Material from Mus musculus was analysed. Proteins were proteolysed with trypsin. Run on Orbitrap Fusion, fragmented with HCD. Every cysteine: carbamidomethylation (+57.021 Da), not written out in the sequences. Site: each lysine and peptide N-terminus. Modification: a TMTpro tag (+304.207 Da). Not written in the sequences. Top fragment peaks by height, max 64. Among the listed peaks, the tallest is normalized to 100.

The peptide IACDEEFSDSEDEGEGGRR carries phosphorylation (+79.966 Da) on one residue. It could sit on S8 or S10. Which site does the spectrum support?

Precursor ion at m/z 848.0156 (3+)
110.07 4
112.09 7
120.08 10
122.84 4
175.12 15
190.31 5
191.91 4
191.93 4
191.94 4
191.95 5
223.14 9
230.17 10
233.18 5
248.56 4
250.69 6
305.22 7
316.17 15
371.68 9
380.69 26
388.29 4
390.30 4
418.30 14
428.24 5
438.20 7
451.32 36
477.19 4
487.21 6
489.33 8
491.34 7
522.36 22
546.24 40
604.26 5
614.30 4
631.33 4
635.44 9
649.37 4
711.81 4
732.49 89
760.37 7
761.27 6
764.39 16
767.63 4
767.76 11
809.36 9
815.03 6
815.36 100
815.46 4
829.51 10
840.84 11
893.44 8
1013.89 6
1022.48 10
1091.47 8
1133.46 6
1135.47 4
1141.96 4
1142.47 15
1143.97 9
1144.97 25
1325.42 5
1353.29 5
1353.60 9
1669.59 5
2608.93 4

Assigned site S8: IACDEEFS(ph)DSEDEGEGGRR. Judged by y10²⁺ at 546.24 and y10 at 1091.47, the fit is to S8 and not to S10.

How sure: 99%
Annotation:
112.09	immonium R-NH3
120.08	immonium F
175.12	y1
223.14	y4²⁺
305.22	intact tag
316.17	y6²⁺
371.68	y7-H2O²⁺
380.69	y7²⁺
390.30	a1
418.30	b1
428.24	y4-NH3
438.20	y8²⁺
489.33	b2
546.24	y10²⁺
614.30	y6-NH3
631.33	y6
649.37	b3
760.37	y7
764.39	b4
815.36	p-H3PO4³⁺
840.84	y15-H3PO4²⁺
893.44	b5
1013.89	y18-H3PO4²⁺
1022.48	b6
1091.47	y10
1353.60	b9-H3PO4